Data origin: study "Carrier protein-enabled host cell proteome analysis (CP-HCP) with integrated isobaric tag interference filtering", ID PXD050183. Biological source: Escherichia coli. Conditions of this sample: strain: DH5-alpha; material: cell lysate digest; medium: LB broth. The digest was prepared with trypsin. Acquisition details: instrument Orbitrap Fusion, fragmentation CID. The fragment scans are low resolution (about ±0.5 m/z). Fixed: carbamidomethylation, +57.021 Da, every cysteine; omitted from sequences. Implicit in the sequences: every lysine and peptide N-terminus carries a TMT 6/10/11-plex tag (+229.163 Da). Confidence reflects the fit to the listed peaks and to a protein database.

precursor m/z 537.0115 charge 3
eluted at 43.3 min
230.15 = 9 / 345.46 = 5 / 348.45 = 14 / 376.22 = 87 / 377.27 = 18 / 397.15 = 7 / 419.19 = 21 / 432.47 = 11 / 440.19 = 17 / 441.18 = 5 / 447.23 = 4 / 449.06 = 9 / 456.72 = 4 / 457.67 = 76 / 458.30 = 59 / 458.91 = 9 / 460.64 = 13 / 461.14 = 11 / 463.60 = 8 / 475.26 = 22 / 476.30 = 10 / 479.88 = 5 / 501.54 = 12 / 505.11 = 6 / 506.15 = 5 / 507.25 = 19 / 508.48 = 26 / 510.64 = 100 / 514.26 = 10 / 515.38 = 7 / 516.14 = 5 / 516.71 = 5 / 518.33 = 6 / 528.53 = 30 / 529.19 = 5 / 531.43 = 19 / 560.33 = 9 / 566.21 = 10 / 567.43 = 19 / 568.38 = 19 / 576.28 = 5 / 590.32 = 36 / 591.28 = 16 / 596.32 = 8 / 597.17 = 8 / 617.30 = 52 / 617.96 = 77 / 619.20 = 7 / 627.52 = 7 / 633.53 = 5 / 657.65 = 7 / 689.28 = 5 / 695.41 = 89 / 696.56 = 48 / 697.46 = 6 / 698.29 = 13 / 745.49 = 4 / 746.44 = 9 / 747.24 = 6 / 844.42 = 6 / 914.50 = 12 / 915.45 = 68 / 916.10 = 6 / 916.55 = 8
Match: APVVVPAGVDVK, probability 0.99
Modified residues: only the fixed ones | Chemical formula: C69[13C]8H131N15[15N]2O19 | Intensity explained: 51% | Backbone bonds with an ion: 7 of 11 | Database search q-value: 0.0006
Peaks accounted for: 376.22 -> y1, 377.27 -> y1 13C, 432.47 -> b7(2+), 457.67 -> y7(2+), 460.64 -> b8(2+), 475.26 -> y2, 501.54 -> b9-H2O(2+), 507.25 -> y8(2+), 510.64 -> b9(2+), 590.32 -> y3, 591.28 -> y3 13C, 596.32 -> b4, 617.30 -> b11(2+), 689.28 -> y4, 695.41 -> b5, 696.56 -> b5 13C, 746.44 -> y5, 747.24 -> y5 13C, 914.50 -> y7